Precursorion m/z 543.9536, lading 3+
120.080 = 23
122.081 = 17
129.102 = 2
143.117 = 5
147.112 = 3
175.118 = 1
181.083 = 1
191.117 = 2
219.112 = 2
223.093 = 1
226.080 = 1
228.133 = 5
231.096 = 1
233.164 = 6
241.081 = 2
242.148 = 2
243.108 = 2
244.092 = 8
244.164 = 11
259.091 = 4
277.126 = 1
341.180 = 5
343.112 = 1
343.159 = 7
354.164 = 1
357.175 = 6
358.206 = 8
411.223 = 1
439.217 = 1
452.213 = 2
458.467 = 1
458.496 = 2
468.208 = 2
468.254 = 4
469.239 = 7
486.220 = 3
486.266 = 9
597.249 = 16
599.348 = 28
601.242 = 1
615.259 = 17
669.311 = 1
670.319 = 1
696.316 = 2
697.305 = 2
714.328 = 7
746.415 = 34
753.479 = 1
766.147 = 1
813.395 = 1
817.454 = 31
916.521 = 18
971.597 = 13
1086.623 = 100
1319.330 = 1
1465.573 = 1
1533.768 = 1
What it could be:
1) EEINEVVAFLQNPK - 99%
Modified residues: none
Theoretical neutral mass: 1628.8410 Da
Mass error: -1.2 ppm
Explained intensity: 63%
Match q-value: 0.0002
Observed mass: 1628.839 Da
Stretches of unproven order: I3-N4
Peaks accounted for:
120.080 = 23 F immonium
122.081 = 17 none
129.102 = 2 y1-H2O
143.117 = 5 none
147.112 = 3 y1
175.118 = 1 none
181.083 = 1 none
191.117 = 2 int. AF-CO
219.112 = 2 int. AF
223.093 = 1 none
226.080 = 1 int. NE-H2O
228.133 = 5 int. IN
231.096 = 1 a2
233.164 = 6 none
241.081 = 2 b2-H2O
242.148 = 2 int. LQ
243.108 = 2 int. QN
244.092 = 8 int. NE
244.164 = 11 y2
259.091 = 4 b2
277.126 = 1 none
341.180 = 5 y3-NH3
343.112 = 1 none
343.159 = 7 int. NEV
354.164 = 1 b3-H2O
357.175 = 6 int. EIN
358.206 = 8 y3
411.223 = 1 none
439.217 = 1 none
452.213 = 2 none
458.467 = 1 none
458.496 = 2 none
468.208 = 2 b4-H2O
468.254 = 4 y4-H2O
469.239 = 7 y4-NH3
486.220 = 3 b4
486.266 = 9 y4
597.249 = 16 b5-H2O
599.348 = 28 y5
601.242 = 1 none
615.259 = 17 b5
669.311 = 1 none
670.319 = 1 none
696.316 = 2 b6-H2O
697.305 = 2 b6-NH3
714.328 = 7 b6
746.415 = 34 y6
753.479 = 1 none
766.147 = 1 none
813.395 = 1 b7
817.454 = 31 y7
916.521 = 18 y8
971.597 = 13 none
1086.623 = 100 none
1319.330 = 1 none
1465.573 = 1 none
1533.768 = 1 none

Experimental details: Sample: Arabidopsis thaliana. Sample details: strain: Col-0; extract: anti-YFP co-immunoprecipitate. Digestion protease: trypsin. Recorded on Q Exactive. The peak lists were processed by MaxQuant, which moves fragments of known charge to their 1+ m/z.